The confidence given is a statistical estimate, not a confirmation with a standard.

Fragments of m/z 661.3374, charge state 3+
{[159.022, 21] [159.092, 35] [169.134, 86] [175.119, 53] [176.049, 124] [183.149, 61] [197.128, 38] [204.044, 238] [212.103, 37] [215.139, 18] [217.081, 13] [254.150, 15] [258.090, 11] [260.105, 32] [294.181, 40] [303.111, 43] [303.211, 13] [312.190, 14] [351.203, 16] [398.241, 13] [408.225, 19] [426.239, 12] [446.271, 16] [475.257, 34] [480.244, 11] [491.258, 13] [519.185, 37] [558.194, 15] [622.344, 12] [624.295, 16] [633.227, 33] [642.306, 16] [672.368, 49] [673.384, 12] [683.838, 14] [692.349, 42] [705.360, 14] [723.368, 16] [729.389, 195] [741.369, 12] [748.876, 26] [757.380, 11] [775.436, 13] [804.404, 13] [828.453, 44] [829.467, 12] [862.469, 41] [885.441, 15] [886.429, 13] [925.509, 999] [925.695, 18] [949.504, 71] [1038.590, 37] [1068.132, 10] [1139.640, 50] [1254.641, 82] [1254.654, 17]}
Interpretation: [Carbamyl]-C[Carbamidomethyl]VDTGGPITIPVGPETLGR
Assignment confidence: good
Other possibilities: -
Modifications: carbamylation on the N-terminus and carbamidomethylation on C1; Molecular formula: C84H140N24O29S; Calculated mass: 1980.9939 Da; Precursor mass error: -1.8 ppm; Protein match: ATP synthase subunit beta (NEMVEDRAFT_v1g230667, A7SPP0); Position in protein: 13-31; Protein's organism: Nematostella vectensis; Observed mass: 1980.990 Da; Residues whose order the peaks leave open: D3-T4, P7-I8, P14-E15, T16-G18
Explained peaks: 175.12 = y1; 446.27 = y4; 672.37 = y6; 729.39 = y7; 828.45 = y8; 925.51 = y9; 1038.59 = y10; 1139.64 = y11; 204.04 = b1; 303.11 = b2; 519.19 = b4; 633.23 = b6; 558.19 = b5-H2O; 176.05 = a1; 169.13 = PV-CO internal; 197.13 = PV internal; 212.10 = GGP internal; 215.14 = IT internal; 217.08 = DT internal; 254.15 = PVG internal; 294.18 = PIT-H2O internal; 312.19 = PIT internal; 351.20 = PVGP internal; 480.24 = PVGPE internal

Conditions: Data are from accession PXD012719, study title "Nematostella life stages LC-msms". The sample material stems from Nematostella vectensis. Digest: trypsin. Instrument for these spectra: Q Exactive. Fragment peaks have been charge-reduced to 1+ wherever their charge could be determined.